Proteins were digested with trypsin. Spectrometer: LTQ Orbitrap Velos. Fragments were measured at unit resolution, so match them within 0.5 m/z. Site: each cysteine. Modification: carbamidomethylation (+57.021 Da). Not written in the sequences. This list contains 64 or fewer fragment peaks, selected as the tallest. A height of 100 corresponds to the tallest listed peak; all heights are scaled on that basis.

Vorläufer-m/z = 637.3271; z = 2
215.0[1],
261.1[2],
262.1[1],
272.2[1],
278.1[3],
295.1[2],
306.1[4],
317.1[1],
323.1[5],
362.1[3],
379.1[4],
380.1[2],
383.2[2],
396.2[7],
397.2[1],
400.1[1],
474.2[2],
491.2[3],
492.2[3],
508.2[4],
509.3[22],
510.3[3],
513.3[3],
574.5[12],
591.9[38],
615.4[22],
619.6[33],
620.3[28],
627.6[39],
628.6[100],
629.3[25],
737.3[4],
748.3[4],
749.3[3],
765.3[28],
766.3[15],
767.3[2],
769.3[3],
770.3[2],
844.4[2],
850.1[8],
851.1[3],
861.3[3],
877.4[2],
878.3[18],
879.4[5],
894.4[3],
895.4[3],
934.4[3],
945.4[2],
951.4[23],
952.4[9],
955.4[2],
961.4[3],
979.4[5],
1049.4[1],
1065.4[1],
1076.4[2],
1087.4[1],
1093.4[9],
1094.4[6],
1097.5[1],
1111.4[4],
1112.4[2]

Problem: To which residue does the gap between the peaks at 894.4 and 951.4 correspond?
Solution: Here the gap is 57.0, a match for glycine (G) with its residue mass of 57.0.

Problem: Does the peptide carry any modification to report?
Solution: Yes, list a heavy SILAC label on R2 and a heavy SILAC label on R10.

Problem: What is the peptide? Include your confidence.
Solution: CR[Label:13C(6)]GQQEITNR[Label:13C(6)] (prob. 0.99)

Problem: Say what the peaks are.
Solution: y(2)-NH3 at 278.1, b(2)-NH3 at 306.1, b(2) at 323.1, b(3)-H2O at 362.1, y(3)-NH3 at 379.1, b(3) at 380.1, y(3) at 396.2, y(3) M+1 at 397.2, b(4) at 508.2, y(4) at 509.3, y(4) M+1 at 510.3, p-H2O 2+ at 628.6, p-NH3 2+ at 629.3, a(6) at 737.3, b(6) at 765.3, y(6) at 766.3, y(6) M+1 at 767.3, b(7)-NH3 at 861.3, y(7)-NH3 at 877.4, b(7) at 878.3, b(7) M+1 at 879.4, y(7) at 894.4, y(8)-NH3 at 934.4, y(8) at 951.4, y(8) M+1 at 952.4, b(8)-H2O at 961.4, b(8) at 979.4, b(9)-NH3 at 1076.4, b(9) at 1093.4, b(9) M+1 at 1094.4

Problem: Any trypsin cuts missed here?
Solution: No, none.

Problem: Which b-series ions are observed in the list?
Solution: b2, b3, b4, b6, b7, b8 and b9.

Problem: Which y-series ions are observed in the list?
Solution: y3, y4, y6, y7 and y8.

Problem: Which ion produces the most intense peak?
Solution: The identity of the m/z 628.6 peak is p-H2O 2+: the whole peptide after loss of water.